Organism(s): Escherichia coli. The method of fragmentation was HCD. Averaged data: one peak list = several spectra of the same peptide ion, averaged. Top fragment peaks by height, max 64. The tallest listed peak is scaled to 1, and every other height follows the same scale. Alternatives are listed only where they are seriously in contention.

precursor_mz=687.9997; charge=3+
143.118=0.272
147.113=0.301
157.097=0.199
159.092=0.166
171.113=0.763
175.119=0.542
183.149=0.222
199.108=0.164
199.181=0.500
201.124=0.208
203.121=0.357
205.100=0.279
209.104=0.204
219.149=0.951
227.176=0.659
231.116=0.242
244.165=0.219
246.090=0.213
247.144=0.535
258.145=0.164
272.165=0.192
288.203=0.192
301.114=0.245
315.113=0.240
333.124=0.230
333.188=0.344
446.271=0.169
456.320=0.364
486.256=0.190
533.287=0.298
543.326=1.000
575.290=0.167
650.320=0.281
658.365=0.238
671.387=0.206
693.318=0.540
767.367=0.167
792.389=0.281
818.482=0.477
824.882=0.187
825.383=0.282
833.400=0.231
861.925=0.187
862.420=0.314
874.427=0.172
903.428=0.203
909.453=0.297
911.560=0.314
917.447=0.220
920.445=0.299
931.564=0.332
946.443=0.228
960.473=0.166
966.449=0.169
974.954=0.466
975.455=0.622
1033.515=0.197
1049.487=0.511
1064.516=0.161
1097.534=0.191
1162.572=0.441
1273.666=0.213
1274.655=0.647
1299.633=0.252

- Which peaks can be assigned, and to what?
  - y(1) +R, 175.12
- y(5), 533.29
- y(6) +C[Carbamidomethyl], 693.32
- y(7) +V, 792.39
- y(8) +Q, 920.45
- y(9) +E, 1049.49
- y(10) +L, 1162.57
- y(11) +H, 1299.63
- y(11)^2, 650.32
- y(13)^2 +YA, 767.37
- y(14)^2 +D, 824.88
- y(17)^2 +SGV, 946.44
- y(18)^2 +G, 974.95
- b(2) +IG, 171.11
- b(3) +S, 258.15
- y(18)-17^2, 966.45
- a(2), 143.12
- y(14)^2 M+1, 825.38
- y(18)^2 M+1, 975.46

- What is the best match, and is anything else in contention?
  #1 IGSGVDYAHLEQVC[Carbamidomethyl]GAMVR, probability 99%

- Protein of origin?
  Diaminopimelate decarboxylase (lysA, P00861), residues 192 to 210.

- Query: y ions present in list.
  y1, y5, y6, y7, y8, y9, y10, y11, y13, y14, y17 and y18.

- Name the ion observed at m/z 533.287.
  What appears at m/z 533.287 is y(5), namely the last 5 residues (GAMVR), charge 1+.